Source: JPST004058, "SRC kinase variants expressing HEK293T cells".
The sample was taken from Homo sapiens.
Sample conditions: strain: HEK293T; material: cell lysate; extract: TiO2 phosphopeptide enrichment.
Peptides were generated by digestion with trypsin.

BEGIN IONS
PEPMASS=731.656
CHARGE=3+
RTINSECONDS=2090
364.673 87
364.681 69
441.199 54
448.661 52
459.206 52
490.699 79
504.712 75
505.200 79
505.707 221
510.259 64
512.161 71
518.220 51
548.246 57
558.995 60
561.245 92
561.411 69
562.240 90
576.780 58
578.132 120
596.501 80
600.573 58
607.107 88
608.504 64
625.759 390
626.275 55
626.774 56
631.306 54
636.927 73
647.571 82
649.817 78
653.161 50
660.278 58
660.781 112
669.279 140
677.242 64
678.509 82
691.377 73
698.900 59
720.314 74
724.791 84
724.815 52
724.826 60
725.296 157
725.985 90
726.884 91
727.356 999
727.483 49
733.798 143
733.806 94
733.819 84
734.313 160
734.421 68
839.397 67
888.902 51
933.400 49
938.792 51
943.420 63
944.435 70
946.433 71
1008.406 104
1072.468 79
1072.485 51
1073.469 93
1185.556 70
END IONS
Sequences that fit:
- Y(ph)RHDENILESEPIVY(ph)R | 0.90
PTMs: phosphorylation on Y1 and phosphorylation on Y15
Calculated mass: 2191.9341 Da
Explained intensity: 44%
Cleavages seen: 6 of 15
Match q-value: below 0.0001
Protein match: Enhancer of mRNA-decapping protein 3 (EDC3, Q96F86)
Location: 244-259
Organism: Homo sapiens
Stretches of unproven order: Y1-N6, P12-R16
Peak annotations:
| m/z | ion |
|---|---|
| 727.356 | y5 |
| 943.420 | y7 |
| 1072.468 | y8 |
| 1185.556 | y9 |
| 649.817 | y10²⁺ |
| 1008.406 | b7 |
| 561.245 | b8²⁺ |
| 625.759 | b9²⁺ |
| 669.279 | b10²⁺ |
| 733.798 | b11²⁺ |
| 888.902 | y14-NH3²⁺ |
| 660.278 | b10-H2O²⁺ |
| 724.791 | b11-H2O²⁺ |
| 725.296 | b11-NH3²⁺ |
| 725.985 | parent-NH3³⁺ |
| 459.206 | int(LESE) |
| 1073.469 | y8+i |